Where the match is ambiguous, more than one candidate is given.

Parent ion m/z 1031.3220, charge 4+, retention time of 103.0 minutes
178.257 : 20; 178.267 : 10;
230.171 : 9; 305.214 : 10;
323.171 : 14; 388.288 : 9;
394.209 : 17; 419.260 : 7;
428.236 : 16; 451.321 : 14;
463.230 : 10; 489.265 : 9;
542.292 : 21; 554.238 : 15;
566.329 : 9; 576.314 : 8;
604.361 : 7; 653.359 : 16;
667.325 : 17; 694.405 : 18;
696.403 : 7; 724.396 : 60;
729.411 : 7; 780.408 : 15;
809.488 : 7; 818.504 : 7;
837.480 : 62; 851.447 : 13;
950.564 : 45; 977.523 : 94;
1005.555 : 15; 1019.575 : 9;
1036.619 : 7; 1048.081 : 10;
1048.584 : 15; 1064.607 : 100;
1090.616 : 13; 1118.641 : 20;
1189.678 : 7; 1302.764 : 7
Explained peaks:
451.321,y1
694.405,y3
977.523,y6
489.265,y6++
1090.616,y7
818.504,y9++
1019.575,y13++
1048.081,y14++
419.260,b1
566.329,b2
653.359,b3
724.396,b4
837.480,b5
950.564,b6
1064.607,b7
809.488,y9-H2O++
696.403,a4
1036.619,a7
323.171,PPQ internal
394.209,PPQA internal
554.238,PPQAC(cam) internal
667.325,PPQAC(cam)I internal
305.214,tag ion
1048.584,y14++ M+1
Call: (tmtpro)-NFSAIINPPQAC(cam)ILAIGASEDK(tmtpro)LIPADNEK(tmtpro)
Match confidence: 90%
Mods: a TMTpro tag on the N-terminus, carbamidomethylation on C12, a TMTpro tag on K22 and a TMTpro tag on K30
Molecular formula: C165[13C]21H304N40[15N]6O55S
Theoretical neutral mass: 4121.2653 Da
Mass error: -1.5 ppm
Explained intensity: 75%
Cleavages seen: 14 of 29
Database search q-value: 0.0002
Species: Mus musculus
Precursor neutral mass: 4121.259 Da
Residues whose order the peaks leave open: P8-I16, A18-D21, K22-L23, P25-D27, N28-E29

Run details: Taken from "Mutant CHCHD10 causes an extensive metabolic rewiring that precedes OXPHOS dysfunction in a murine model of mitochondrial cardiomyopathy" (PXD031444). Sample: Mus musculus. Recorded for this sample: material: heart. Protease: trypsin. Measured on Orbitrap Fusion Lumos (HCD).